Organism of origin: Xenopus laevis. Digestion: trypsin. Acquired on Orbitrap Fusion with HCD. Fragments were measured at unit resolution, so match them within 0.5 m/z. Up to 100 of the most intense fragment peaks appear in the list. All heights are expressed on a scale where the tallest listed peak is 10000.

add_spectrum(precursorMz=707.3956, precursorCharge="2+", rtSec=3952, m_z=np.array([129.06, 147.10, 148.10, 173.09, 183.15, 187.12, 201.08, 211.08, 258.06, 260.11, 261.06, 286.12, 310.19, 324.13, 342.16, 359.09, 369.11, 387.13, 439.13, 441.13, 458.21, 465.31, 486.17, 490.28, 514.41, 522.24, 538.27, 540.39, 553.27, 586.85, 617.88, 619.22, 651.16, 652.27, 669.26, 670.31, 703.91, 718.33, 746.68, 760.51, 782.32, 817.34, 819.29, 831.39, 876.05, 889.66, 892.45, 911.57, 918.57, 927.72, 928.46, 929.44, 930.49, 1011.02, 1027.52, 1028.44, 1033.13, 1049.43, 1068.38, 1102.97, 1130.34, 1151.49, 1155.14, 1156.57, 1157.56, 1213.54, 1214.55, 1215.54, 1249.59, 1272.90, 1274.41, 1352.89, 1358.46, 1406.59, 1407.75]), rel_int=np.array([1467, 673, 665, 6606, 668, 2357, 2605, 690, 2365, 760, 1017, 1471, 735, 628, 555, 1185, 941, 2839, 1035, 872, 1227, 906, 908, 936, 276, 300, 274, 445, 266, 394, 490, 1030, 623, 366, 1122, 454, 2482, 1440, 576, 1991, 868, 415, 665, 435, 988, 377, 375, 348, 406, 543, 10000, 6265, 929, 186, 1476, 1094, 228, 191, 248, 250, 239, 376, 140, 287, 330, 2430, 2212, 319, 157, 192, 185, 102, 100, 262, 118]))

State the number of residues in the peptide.
Number of residues: 13.

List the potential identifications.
{"SLGEVPIVETELK": "very high"}

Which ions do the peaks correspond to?
129.06 (y1-H2O) | 147.10 (y1) | 173.09 (a2) | 183.15 (b2-H2O) | 201.08 (b2) | 258.06 (b3) | 260.11 (y2) | 359.09 (a4) | 369.11 (b4-H2O) | 387.13 (b4) | 458.21 (a5) | 486.17 (b5) | 490.28 (y4) | 514.41 (y9²⁺) | 619.22 (y5) | 718.33 (y6) | 831.39 (y7) | 911.57 (y8-NH3) | 928.46 (y8) | 929.44 (y8 iso1) | 1027.52 (y9) | 1028.44 (y9 iso1) | 1156.57 (y10) | 1213.54 (y11) | 1214.55 (y11 iso1) | 1249.59 (b12-H2O)